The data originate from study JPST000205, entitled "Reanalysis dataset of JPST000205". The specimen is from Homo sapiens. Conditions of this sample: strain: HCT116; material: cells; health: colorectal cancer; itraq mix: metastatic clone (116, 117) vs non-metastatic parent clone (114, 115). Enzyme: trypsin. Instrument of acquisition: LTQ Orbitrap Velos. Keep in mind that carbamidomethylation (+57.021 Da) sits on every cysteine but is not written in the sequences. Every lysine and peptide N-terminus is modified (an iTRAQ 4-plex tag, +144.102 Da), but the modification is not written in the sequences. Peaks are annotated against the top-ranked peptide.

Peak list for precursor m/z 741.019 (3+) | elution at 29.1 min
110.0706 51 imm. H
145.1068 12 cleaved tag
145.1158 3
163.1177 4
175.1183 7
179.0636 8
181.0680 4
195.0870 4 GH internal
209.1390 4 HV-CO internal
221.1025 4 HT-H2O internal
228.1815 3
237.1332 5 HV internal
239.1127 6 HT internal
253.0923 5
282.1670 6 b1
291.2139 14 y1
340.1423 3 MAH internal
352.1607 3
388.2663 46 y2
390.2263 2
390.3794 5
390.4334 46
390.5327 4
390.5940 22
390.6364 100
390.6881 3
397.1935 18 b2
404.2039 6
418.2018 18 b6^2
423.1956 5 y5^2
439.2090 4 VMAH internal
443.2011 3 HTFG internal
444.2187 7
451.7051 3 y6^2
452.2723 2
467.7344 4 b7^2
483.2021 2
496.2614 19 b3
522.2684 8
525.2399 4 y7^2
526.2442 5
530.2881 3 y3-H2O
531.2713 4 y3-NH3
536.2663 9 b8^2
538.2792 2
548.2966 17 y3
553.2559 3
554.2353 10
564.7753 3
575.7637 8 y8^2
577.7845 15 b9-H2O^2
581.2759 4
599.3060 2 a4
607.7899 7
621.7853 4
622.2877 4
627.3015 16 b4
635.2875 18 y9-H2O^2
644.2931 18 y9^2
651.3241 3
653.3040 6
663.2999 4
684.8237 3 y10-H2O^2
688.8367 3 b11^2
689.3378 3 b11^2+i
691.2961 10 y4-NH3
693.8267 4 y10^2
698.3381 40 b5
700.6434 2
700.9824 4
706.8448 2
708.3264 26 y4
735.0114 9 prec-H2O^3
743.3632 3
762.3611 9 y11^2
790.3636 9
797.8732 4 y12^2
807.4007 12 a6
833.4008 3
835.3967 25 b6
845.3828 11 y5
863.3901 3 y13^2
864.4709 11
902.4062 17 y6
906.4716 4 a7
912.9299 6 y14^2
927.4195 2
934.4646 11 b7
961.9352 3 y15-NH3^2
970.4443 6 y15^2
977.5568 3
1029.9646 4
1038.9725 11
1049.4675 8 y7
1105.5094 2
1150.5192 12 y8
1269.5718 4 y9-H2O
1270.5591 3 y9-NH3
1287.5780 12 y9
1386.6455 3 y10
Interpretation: HDVMAHVHTFGHCCPK
Confidence: high, 99%
Mods: only the fixed ones
Formula: C90[13C]6H145N29[15N]2O24S3
Theoretical neutral mass: 2220.0383 Da
Intensity explained: 63%
Cleavages seen: 15 of 15
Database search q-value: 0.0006
Organism: Homo sapiens
Neutral mass: 2220.035 Da
Order not fixed by the main ion series: none